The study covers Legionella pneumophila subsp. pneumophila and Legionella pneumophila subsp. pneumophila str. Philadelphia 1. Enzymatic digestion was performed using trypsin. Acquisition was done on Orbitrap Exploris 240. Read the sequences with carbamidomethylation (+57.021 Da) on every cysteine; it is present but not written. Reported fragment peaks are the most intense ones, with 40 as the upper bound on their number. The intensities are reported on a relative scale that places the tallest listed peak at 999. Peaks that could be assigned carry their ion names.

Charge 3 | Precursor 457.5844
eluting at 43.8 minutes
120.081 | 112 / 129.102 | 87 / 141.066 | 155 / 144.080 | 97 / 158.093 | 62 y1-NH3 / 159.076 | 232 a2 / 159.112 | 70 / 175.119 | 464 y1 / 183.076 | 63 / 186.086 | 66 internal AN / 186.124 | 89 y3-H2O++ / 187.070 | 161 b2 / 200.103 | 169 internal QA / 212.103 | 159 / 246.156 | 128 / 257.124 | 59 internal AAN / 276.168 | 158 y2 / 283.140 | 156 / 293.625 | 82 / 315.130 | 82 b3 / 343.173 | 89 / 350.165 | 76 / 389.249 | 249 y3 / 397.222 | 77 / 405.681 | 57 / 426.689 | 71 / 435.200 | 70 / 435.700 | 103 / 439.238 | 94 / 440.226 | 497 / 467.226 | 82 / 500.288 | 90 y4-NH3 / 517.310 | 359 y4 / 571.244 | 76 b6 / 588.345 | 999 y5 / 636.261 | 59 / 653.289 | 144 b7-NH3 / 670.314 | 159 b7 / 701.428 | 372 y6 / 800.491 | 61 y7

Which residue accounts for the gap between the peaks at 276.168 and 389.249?
The gap comes to 113.081. The residue that fits is leucine or isoleucine (L/I), residue mass 113.084.

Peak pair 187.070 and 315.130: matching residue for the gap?
With a residue mass of 128.059, glutamine (Q) matches the gap of 128.060.

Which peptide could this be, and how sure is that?
GEQAANVLAQITR
Confidence: confident, 99%

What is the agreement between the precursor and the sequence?
Compared with the calculated m/z (457.5844), the error amounts to 0.0 ppm.

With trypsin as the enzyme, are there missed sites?
No missed cleavages.